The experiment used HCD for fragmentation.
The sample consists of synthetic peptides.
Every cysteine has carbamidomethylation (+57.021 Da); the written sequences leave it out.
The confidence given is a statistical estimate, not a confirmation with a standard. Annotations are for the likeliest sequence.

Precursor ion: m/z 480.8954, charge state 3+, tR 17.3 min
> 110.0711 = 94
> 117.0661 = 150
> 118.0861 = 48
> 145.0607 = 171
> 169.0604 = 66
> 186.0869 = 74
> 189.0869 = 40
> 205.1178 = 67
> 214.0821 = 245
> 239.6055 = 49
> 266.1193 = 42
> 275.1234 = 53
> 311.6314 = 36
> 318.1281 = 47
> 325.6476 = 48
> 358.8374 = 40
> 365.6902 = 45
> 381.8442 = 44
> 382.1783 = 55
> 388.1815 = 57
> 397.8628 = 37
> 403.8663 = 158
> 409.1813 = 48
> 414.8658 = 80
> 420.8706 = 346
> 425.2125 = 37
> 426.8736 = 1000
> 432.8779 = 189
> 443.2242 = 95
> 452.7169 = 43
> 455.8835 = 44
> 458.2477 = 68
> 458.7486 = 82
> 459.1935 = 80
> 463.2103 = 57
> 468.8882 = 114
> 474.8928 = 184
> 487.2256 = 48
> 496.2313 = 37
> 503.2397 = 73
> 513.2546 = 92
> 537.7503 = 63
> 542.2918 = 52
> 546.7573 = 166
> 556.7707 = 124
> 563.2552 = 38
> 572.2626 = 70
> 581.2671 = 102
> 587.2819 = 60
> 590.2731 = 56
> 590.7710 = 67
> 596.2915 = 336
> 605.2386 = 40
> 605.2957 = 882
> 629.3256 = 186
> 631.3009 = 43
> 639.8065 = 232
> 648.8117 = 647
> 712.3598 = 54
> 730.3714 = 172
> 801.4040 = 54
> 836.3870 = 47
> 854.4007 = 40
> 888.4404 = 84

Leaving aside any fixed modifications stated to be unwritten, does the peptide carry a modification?
No modifications to list.

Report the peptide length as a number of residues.
Its length is 15 residues.

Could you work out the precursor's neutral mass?
1439.664 Da, the result of (m/z minus 1.00728) times 3.

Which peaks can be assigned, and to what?
118.09 (y1+ +V) | 205.12 (y2+ +S) | 443.22 (y4+ +HT) | 542.29 (y5+ +V) | 629.33 (y6+ +S) | 730.37 (y7+ +T) | 365.69 (y7++) | 801.40 (y8+ +A) | 888.44 (y9+ +S) | 513.25 (y10++ +H) | 556.77 (y11++ +S) | 605.30 (y12++ +P) | 403.87 (y12+++) | 648.81 (y13++ +S) | 432.88 (y13+++) | 145.06 (b2+ +GS) | 425.21 (y4-H2O+) | 712.36 (y7-H2O+) | 596.29 (y12-H2O++) | 639.81 (y13-H2O++) | 214.08 (b3-H2O+) | 311.63 (b7-H2O++) | 117.07 (a2+) | 474.89 (precursor-H2O+++) | 189.09 (int(TS)) | 409.18 (int(SPSH)) | 581.27 (int(PSHSAT)) | 110.07 (Imm-H)

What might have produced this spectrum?
GSSPSHSATSVHTSV 0.99